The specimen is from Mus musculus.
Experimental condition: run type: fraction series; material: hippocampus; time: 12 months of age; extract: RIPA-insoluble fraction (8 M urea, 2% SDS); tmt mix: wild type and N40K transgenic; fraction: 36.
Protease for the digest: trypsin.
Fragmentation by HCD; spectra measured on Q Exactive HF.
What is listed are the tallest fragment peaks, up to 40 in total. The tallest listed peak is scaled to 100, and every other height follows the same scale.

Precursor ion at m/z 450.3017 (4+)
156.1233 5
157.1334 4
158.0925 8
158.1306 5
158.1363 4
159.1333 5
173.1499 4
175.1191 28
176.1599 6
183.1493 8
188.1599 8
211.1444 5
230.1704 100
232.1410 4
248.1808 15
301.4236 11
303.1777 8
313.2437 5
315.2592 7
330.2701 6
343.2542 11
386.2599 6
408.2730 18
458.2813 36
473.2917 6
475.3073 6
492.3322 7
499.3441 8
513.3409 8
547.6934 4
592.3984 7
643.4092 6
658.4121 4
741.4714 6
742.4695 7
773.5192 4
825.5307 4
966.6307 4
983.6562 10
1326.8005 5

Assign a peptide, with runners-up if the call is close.
(+229.16)-IDK(+229.16)PILK(+229.16)AGR
Probability: 99%

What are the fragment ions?
158.09 y1-17, 175.12 y1, 183.15 int(PI-28), 211.14 int(PI), 230.17 tag ion, 232.14 y2, 303.18 y3, 315.26 a1, 343.25 b1, 408.27 b3^2, 458.28 b2, 473.29 int(DK(+229.16)), 492.33 y7^2, 499.34 b7^3, 513.34 b5^2, 643.41 y4-17, 773.52 y5, 966.63 y7-17, 983.66 y7

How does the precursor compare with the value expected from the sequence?
The calculated value is m/z 450.3025, and the resulting error is -1.8 ppm.

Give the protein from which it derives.
Large ribosomal subunit protein uL2 (Rpl8, P62918), residues 175 to 184.

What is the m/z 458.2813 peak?
The annotation at m/z 458.2813 is b2, which stands for the first 2 residues (ID), charge 1+.

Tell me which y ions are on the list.
y1, y2, y3, y5 and y7.